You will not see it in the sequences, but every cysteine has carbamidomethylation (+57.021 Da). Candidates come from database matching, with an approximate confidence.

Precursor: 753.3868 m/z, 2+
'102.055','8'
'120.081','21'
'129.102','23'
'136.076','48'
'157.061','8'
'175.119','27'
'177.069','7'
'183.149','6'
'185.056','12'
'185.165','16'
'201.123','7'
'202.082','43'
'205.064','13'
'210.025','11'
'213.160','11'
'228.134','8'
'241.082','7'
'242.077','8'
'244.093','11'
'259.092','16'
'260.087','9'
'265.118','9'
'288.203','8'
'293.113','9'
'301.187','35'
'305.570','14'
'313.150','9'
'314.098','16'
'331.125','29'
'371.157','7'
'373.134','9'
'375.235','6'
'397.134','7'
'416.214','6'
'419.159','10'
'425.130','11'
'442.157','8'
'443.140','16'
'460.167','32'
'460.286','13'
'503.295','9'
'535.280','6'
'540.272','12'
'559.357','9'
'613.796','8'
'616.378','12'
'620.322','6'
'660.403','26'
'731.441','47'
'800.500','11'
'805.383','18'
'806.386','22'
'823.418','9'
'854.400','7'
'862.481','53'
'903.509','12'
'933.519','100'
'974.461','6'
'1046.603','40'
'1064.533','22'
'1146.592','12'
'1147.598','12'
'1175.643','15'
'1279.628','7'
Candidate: SNEEIAMATVTALR
Posterior probability: 99%
Mods: none; Mass error: +2.3 ppm; Bonds covered: 11 of 13; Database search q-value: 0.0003; Termini: one end was not made by the enzyme
Peak labels:
y1 175.119
y2 288.203
y4 460.286
y5 559.357
y6 660.403
y7 731.441
y8 862.481
y9 933.519
y10 1046.603
y11 1175.643
b2 202.082
b3 331.125
b4 460.167
b2-NH3 185.056
b3-NH3 314.098
b4-H2O 442.157
b4-NH3 443.140
internal-TV 201.123
internal-EE-H2O 241.082
internal-NE 244.093
internal-EE 259.092
internal-NEE 373.134
imm E 102.055

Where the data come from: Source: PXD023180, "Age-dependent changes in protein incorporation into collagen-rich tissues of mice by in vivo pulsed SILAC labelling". The sample was obtained from Mus musculus. Digestion of the proteins employed trypsin. Fragmentation method: HCD.